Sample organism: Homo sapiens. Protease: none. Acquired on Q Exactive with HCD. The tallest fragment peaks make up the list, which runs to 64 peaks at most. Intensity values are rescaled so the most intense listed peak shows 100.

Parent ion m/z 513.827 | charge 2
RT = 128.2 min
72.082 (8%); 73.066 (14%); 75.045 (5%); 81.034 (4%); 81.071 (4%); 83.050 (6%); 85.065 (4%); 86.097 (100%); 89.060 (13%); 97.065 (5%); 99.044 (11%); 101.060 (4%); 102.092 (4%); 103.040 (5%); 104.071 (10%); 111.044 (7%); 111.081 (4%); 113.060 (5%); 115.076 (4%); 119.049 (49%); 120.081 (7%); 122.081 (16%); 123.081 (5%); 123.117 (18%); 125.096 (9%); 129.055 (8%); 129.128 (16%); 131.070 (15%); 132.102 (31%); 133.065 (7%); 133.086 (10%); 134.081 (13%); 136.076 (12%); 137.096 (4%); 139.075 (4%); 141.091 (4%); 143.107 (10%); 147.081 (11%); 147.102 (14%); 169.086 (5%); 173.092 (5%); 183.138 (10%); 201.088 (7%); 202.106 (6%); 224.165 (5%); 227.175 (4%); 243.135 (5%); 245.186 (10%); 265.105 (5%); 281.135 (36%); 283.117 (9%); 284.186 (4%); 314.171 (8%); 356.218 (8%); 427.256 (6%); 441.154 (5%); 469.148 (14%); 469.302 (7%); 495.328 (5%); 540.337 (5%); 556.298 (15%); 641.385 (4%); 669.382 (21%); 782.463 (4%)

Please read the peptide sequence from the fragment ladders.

A precursor at m/z 513.827 with charge 2+ means a neutral mass of 1025.639 Da.

b fragments, read from the N-terminus, starting with one proton (1.007):
b2 201.088: +200.081 = a gap that could be A + E, or C + P
b3 314.171: +113.083 = L/I
b4 427.256: +113.085 = L/I
b5 556.298: +129.042 = E
b6 669.382: +113.084 = L/I
b7 782.463: +113.081 = L/I
Between the last b ion and the whole peptide (MH+ - H2O): 226.17 = perhaps L/I + L/I

From these steps alone: <200.081>LLELL<226.17>. L is written for L/I.

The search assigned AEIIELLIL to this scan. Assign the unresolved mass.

200.081 = AE (calculated 200.080)
226.17 = IL (calculated 226.168)
Calculated mass 1025.637 Da; observed 1025.639 Da.

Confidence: confident
Ion assignments: 86.10 (Imm-L/I), 132.10 (y1), 173.09 (a2), 201.09 (b2), 227.18 (y2-H2O), 245.19 (y2), 314.17 (b3), 356.22 (internal-EII), 427.26 (b4), 469.30 (internal-IIEL), 556.30 (b5), 641.39 (a6), 669.38 (b6), 782.46 (b7)